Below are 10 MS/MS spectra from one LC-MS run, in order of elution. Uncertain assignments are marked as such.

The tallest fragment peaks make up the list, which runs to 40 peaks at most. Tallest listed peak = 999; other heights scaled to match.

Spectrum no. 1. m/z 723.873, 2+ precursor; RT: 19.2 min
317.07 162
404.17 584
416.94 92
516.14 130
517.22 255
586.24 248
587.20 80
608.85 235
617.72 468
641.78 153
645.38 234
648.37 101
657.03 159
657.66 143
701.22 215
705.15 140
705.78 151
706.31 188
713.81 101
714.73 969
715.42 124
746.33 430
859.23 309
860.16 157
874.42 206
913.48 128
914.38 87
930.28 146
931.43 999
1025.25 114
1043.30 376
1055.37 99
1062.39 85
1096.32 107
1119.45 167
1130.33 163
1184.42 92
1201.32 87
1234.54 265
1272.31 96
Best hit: IVDGMGQTQISAAR (prob. 0.99)
Formula: C59H103N19O21S
Annotation: 931.43 y9; 714.73 prec-H2O++; 404.17 y4; 617.72 y12++; 746.33 y7; 1043.30 b10; 1234.54 y12; 517.22 y5; 608.85 y12-H2O++; 645.38 y6; 701.22 b7; 874.42 y8; 1119.45 y11; 1130.33 b11; 317.07 y3; 930.28 b9; 516.14 b5; 1184.42 b12-NH3; 1062.39 y10

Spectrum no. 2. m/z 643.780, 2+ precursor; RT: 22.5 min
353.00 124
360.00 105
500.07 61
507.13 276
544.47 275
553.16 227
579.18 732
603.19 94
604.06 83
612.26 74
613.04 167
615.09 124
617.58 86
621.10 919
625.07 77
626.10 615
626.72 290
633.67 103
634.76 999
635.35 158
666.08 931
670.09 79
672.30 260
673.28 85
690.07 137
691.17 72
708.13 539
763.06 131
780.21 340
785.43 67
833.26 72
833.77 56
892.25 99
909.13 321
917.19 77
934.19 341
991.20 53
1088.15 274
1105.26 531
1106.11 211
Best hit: YTIENSPEGNY (prob. 0.99)
Formula: C56H79N13O22
Annotation: 634.76 prec-H2O++; 666.08 y6; 621.10 b5; 579.18 y5; 708.13 b6; 1105.26 b10; 934.19 b8; 780.21 y7; 909.13 y8; 507.13 b4; 1106.11 b10 iso1; 690.07 b6-H2O; 763.06 y7-NH3; 353.00 y3; 360.00 b3-H2O; 892.25 y8-NH3; 603.19 b5-H2O; 917.19 b8-NH3; 991.20 b9

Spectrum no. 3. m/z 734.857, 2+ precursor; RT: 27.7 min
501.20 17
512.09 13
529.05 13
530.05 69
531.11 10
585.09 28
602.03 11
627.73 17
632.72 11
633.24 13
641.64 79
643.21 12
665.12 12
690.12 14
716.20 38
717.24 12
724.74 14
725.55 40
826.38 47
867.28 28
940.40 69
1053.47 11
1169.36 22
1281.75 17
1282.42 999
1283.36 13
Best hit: MQDNITTDHIIPA (prob. 0.95)
Formula: C62H101N17O22S
Annotation: 1282.42 b11; 641.64 b11++; 725.55 prec-H2O++; 867.28 y8; 585.09 b5-NH3; 1169.36 b10; 1283.36 b11 iso1

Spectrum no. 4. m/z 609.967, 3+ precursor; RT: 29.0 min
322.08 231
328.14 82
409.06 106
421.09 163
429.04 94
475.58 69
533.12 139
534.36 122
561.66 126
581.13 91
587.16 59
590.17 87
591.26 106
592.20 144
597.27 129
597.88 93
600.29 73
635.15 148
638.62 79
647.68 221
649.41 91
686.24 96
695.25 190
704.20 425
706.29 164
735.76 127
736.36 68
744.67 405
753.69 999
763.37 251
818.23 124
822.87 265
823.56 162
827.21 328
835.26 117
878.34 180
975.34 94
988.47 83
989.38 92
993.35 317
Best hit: AHEPTVTVDDGGDLVFR (prob. 0.99)
Formula: C79H122N22O28
Annotation: 753.69 b15++; 704.20 b14++; 744.67 b15-H2O++; 827.21 b16++; 993.35 y9; 763.37 y7; 322.08 y2; 647.68 b13++; 695.25 b14-H2O++; 878.34 y8; 706.29 y6; 421.09 y3; 635.15 b6; 533.12 b10++; 597.27 y11++; 561.66 b11++; 835.26 b8; 581.13 b12-H2O++; 649.41 y5; 590.17 b12++; 475.58 b9++; 736.36 b7

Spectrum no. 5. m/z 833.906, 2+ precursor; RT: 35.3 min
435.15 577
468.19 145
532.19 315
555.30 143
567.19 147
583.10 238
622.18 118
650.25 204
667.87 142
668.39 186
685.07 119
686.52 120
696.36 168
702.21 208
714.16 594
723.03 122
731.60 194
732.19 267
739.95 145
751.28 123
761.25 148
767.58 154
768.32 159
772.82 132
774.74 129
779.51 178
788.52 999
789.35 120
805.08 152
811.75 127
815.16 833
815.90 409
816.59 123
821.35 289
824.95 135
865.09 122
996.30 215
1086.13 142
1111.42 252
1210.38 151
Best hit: LGGDIVDMGSVDSSSVK picked at isotope +1 (prob. 0.85)
Formula: C68H116N18O28S
Annotation: 1111.42 y11; 996.30 y10; 1210.38 y12; 555.30 b6; 865.09 y9; 622.18 y6

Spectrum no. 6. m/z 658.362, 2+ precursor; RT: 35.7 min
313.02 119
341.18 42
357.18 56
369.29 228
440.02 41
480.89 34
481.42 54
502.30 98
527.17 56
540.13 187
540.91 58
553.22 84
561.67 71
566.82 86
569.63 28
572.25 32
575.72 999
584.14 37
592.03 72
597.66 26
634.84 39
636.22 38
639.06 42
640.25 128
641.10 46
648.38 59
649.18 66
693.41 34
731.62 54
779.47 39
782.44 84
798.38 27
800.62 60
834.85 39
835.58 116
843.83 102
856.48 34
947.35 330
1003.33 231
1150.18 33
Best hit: RLVPTGPNPAFF (prob. 0.65)
Annotation: 575.72 b11++; 947.35 y9; 1003.33 b10; 369.29 b3; 313.02 y2; 835.58 b8; 502.30 b10++; 481.42 y4; 341.18 a3; 693.41 a7

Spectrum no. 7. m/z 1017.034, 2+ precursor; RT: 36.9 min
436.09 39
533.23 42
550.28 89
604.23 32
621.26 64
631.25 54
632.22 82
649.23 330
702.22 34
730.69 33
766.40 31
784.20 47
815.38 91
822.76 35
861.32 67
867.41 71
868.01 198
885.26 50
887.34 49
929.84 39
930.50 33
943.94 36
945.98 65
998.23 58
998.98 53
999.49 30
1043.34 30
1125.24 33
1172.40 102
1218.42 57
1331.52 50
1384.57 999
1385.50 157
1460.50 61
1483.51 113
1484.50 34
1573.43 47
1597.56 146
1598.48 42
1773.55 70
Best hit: AAGVHNVPDELDIEIAEIK (prob. 0.99)
Formula: C89H145N23O31
Annotation: 1384.57 y12; 649.23 b7; 868.01 y15++; 1385.50 y12 iso1; 1597.56 y14; 1483.51 y13; 1172.40 y10; 815.38 y7; 550.28 b6; 632.22 b7-NH3; 1773.55 b17; 861.32 b9; 945.98 y17++; 621.26 a7; 1460.50 b14; 1218.42 b12; 631.25 b7-H2O; 1331.52 b13; 887.34 b17++; 533.23 b6-NH3; 1598.48 y14 iso1; 436.09 b5; 943.94 b18++; 822.76 b16++; 1484.50 y13 iso1; 702.22 y6; 730.69 b14++; 930.50 y8; 1043.34 y9

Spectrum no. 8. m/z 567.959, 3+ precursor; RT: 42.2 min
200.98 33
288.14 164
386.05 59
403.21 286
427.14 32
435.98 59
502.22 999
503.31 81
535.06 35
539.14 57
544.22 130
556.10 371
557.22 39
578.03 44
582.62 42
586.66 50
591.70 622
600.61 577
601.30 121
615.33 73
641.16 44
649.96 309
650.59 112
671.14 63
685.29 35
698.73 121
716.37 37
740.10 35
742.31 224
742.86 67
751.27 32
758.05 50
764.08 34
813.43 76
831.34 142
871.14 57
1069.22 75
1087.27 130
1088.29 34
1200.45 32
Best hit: AENAGLDSIDTLVDLR (prob. 0.99)
Formula: C71H120N20O28
Annotation: 502.22 y4; 591.70 b12-H2O++; 600.61 b12++; 556.10 b6; 403.21 y3; 742.31 y14-H2O++; 288.14 y2; 831.34 y7; 544.22 b11++; 1087.27 b11; 698.73 b14-H2O++; 650.59 b13++; 503.31 y4 iso1; 813.43 y7-H2O; 615.33 y5; 671.14 b7; 871.14 b9; 539.14 b6-NH3; 758.05 b8; 641.16 b13-H2O++; 557.22 b6 iso1; 716.37 y6; 685.29 y13-H2O++; 535.06 b11-H2O++; 1088.29 b11 iso1; 200.98 b2; 427.14 b9-H2O++; 751.27 y14++; 1200.45 b12

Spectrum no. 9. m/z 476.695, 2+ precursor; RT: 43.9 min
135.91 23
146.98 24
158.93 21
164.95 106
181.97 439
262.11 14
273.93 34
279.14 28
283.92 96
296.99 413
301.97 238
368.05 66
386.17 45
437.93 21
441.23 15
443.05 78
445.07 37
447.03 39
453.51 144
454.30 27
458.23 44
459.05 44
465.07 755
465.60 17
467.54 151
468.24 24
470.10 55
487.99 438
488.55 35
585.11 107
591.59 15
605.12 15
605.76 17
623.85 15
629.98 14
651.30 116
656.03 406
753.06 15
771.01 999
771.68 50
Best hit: DWWPADY (prob. 0.99)
Formula: C47H53N9O13
Annotation: 771.01 b6; 465.07 y4; 181.97 y1; 487.99 b3; 296.99 y2; 656.03 b5; 301.97 b2; 467.54 prec-H2O++; 651.30 y5; 585.11 b4; 164.95 y1-NH3; 283.92 b2-H2O; 368.05 y3; 470.10 b3-H2O; 447.03 y4-H2O; 273.93 a2; 135.91 imm. Y; 158.93 imm. W

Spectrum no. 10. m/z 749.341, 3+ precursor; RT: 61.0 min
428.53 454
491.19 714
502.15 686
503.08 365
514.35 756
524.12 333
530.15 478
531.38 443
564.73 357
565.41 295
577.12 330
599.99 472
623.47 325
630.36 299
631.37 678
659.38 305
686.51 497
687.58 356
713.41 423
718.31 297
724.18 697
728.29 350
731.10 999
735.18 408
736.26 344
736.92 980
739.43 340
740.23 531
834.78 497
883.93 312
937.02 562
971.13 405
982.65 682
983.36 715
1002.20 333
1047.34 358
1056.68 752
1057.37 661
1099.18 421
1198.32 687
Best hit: GSFVDAFFEVVDWDEPTER picked at isotope +1 (prob. 0.90)
Formula: C103H141N23O34
Annotation: 724.18 b7; 1198.32 b11; 502.15 y4; 631.37 y5; 834.78 y13++; 599.99 b11++; 1047.34 y8; 577.12 b6; 623.47 y10++; 565.41 y9-NH3++

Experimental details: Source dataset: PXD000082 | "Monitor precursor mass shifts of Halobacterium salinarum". The study's record names Halobacterium salinarum and Homo sapiens. The study monitors systematic precursor mass shifts in high-resolution LC-MS/MS proteomics data, using tryptic digests of Halobacterium salinarum NRC-1 lysates, including a gas vesicle-depleted lysate, and human lung adenocarcinoma cell line lysates. This run is a gas vesicle-depleted lysate of H. salinarum NRC-1. Conditions of this sample: strain: NRC-1; material: gas vesicle-depleted cell lysate; medium: complex Halobacterium medium with trace metals (CM+). The protease used was trypsin. MS2 spectra: CID, acquired on LTQ Orbitrap. Expect fragment mass errors of up to 0.5 m/z.